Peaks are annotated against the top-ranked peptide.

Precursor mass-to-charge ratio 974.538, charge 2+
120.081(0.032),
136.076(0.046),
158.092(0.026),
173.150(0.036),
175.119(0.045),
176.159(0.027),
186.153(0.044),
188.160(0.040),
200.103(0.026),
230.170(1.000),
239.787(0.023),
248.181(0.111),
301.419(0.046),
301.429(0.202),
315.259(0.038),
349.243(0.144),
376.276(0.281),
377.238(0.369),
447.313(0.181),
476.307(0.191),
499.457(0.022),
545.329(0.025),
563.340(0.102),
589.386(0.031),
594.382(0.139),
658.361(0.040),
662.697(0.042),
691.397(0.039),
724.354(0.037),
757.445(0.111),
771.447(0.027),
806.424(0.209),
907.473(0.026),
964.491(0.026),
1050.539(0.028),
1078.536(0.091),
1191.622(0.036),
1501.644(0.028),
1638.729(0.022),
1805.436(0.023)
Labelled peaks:
y1 +K(+229.16): 376.276
y2 +A: 447.313
y3 +F: 594.382
y4 +Y: 757.445
b1 +(+229.16)-F: 377.238
b2 +V: 476.307
b3 +S: 563.340
b4 +Q: 691.397
b5 +D: 806.424
b6 +T: 907.473
b7 +G: 964.491
b8 +N: 1078.536
b9 +L: 1191.622
b3-H2O: 545.329
a1: 349.243
a8: 1050.539
immonium F: 120.081
immonium Y: 136.076
cleaved tag: 230.170
Likeliest peptide: (+229.16)-FVSQDTGNLYFAK(+229.16)
Certainty: firm
Formula: C85[13C]8H140N18[15N]2O25 | Bond coverage: 12 of 12 | From protein: Contactin-6 (Cntn6, Q9JMB8) | Species: Mus musculus | Precursor neutral mass: 1947.061 Da

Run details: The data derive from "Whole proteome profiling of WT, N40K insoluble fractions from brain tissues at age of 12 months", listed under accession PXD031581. Sample origin: Mus musculus. The sample: run type: fraction series; material: hippocampus; time: 12 months of age; extract: RIPA-insoluble fraction (8 M urea, 2% SDS); tmt mix: wild type and N40K transgenic; fraction: 25. Digestion of the proteins employed trypsin. Mass spectrometer: Q Exactive HF. Fragmentation method: HCD.